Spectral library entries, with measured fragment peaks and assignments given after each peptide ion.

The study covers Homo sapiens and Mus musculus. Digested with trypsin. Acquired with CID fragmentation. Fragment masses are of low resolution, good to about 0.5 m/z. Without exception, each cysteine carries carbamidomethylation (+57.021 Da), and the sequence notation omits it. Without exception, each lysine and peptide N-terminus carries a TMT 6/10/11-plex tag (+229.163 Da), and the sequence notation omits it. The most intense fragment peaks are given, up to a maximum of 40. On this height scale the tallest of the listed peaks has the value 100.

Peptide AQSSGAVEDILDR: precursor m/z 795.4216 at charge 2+
301.2 16 b1
429.3 16 b2
516.2 71 y4 or b3
517.4 13
631.3 21 y5
632.4 16
659.4 16
729.0 18
731.6 18
751.8 15
759.6 17
760.4 31 y6
762.5 37
763.5 38
764.5 23
768.7 20
773.4 16
774.4 16
777.2 53
778.0 34
779.0 16
780.2 17
783.5 21
786.7 68 p-H2O 2+
829.0 17
830.0 20
832.8 23
958.6 23
959.4 37 b8
964.6 35
1002.1 14
1074.3 100 y10 or b9
1075.5 38
1157.7 17
1360.3 18
1415.3 53
1416.3 26
1432.2 15
1433.4 21
1435.3 22
Posterior probability: 99%

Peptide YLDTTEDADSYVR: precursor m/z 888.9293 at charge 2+
393.2 19 b1
506.4 16
524.2 93 y4
525.4 23 y4 13C
621.2 89 b3
622.2 20 b3 13C
710.2 62 y6
711.0 12 y6 13C
722.5 16
767.1 14
836.5 13
837.7 15
844.0 15
848.7 14
851.1 27
852.8 29
857.0 76
858.9 13
862.4 19
864.7 16
868.6 13
869.3 27
870.9 43
872.1 23
874.1 40
879.9 24 p-H2O 2+
952.2 19 b6
1067.3 64 b7
1106.2 16
1117.3 15
1138.4 18 b8
1156.3 70 y10
1157.2 18 y10 13C
1158.1 12
1253.2 100 b9
1254.5 45
1271.2 23 y11
1384.3 15 y12
1504.0 13
1621.4 20
Posterior probability: 99%

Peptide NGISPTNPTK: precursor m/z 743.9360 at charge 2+
230.2 8
344.1 8 b1
376.2 12 y1
401.2 10 b2
486.2 8 a3
487.1 5
514.1 16 b3
515.5 5
574.3 24 y3
575.2 6 y3 13C
601.2 22 b4
602.3 7 b4 13C
672.5 6
688.2 4 y4
712.2 100
713.8 7
716.5 5
717.4 4
720.7 5
721.9 18
726.0 20
728.7 6
729.7 4
732.0 5
735.2 44 p-H2O 2+
736.1 7
886.5 45 y6
887.7 10 y6 13C
913.4 23 b7
914.4 11 b7 13C
973.4 22 y7
974.3 7 y7 13C
1111.3 6
1112.3 8
1143.5 10 y9
1328.4 6
1329.2 13
1330.5 8
1331.4 7
1332.2 6
Posterior probability: 99%